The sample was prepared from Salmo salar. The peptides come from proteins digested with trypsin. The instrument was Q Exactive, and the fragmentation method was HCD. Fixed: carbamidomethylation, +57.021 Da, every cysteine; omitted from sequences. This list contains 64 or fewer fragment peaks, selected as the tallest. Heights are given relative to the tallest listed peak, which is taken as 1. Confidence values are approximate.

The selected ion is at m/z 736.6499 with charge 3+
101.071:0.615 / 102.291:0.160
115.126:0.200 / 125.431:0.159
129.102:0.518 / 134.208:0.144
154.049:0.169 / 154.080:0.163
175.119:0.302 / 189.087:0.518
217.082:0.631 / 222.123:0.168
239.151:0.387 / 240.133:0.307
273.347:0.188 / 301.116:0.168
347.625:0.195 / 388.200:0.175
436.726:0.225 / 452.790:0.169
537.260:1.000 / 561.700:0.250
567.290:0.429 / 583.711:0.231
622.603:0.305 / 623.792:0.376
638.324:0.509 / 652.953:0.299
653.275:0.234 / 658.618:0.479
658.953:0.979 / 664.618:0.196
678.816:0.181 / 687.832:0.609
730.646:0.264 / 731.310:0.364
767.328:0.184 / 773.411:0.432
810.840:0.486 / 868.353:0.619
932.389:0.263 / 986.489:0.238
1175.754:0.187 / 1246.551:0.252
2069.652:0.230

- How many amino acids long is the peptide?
  The peptide has 20 residues.

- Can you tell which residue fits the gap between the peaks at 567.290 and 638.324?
  The residue mass of alanine (A) is 71.037, which matches the gap of 71.034.

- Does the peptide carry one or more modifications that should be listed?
  No, there is none to report.

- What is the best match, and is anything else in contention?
  1. SEQKDSCQGDSGGPHATQYR [99%]

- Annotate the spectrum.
  y1 (175.119), y4 (567.290), y5 (638.324), y6 2+ (388.200), y7 2+ (436.726), y9 (986.489), y10 2+ (537.260), y14 2+ (767.328), y15 2+ (810.840), y16 2+ (868.353), y17 2+ (932.389), b2 (217.082), a2 (189.087), parent-H2O 3+ (730.646), internal-QGD (301.116), Imm-Q (101.071)

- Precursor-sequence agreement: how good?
  Calculation gives m/z 736.6505, hence an error of -0.9 ppm.